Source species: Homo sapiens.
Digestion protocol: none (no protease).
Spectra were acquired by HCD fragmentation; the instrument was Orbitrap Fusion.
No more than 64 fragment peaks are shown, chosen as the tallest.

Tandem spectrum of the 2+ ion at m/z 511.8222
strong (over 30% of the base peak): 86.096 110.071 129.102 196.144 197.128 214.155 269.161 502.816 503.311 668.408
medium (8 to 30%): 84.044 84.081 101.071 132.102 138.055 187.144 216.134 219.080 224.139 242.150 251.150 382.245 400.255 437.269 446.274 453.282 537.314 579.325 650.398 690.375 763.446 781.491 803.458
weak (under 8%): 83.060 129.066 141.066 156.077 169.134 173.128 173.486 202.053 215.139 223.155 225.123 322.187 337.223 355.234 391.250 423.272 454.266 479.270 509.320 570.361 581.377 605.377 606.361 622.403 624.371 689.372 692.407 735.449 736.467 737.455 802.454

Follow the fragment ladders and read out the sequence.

The 2+ precursor at m/z 511.8222 corresponds to a neutral mass of 1021.630 Da.

Stepping through the y ions from the C-terminus, beginning from water plus a proton (19.018):
y1 132.102: +113.084 = L/I
y2 269.161: +137.059 = H
y3 382.245: +113.084 = L/I
y4 453.282: +71.037 = A
y5 581.377: +128.095 = K
y6 668.408: +87.031 = S
y7 781.491: +113.083 = L/I
What is left from the last y ion to MH+: 241.15 = a gap, perhaps L/I + Q

From the N-terminus, the b series, with one proton (1.007) as its origin:
b2 242.150: +241.143 = a gap, perhaps L/I + Q
b3 355.234: +113.084 = L/I
b5 570.361: +215.127 = a gap, perhaps K + S

Reading, N- to C-terminus: [241.143 Da]LSKALHL (unresolved stretches are given as masses). Any L could be I.

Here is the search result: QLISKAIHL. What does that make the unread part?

QL accounts for the 241.143 gap (calc. 241.143).
Its calculated mass is 1021.628 Da, and the precursor gives 1021.630.

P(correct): 0.99
Annotated peaks: 503.311 = precursor-NH3 2+, 86.096 = imm(L/I), 502.816 = precursor-H2O 2+, 110.071 = imm(H), 269.161 = y2, 668.408 = y6, 214.155 = a2, 781.491 = y7, 224.139 = b2-H2O, 84.081 = imm(K-NH3), 251.150 = y2-H2O, 242.150 = b2, 84.044 = imm(Q-NH3), 650.398 = y6-H2O, 446.274 = b8 2+, 437.269 = b8-H2O 2+, 216.134 = internal SK, 382.245 = y3, 101.071 = a1, 400.255 = internal ISKA, 453.282 = y4, 132.102 = y1, 737.455 = b7-NH3, 581.377 = y5, 624.371 = b6-NH3, 322.187 = internal AIH, 570.361 = b5, 355.234 = b3, 337.223 = b3-H2O, 736.467 = b7-H2O, 391.250 = y7 2+, 225.123 = b2-NH3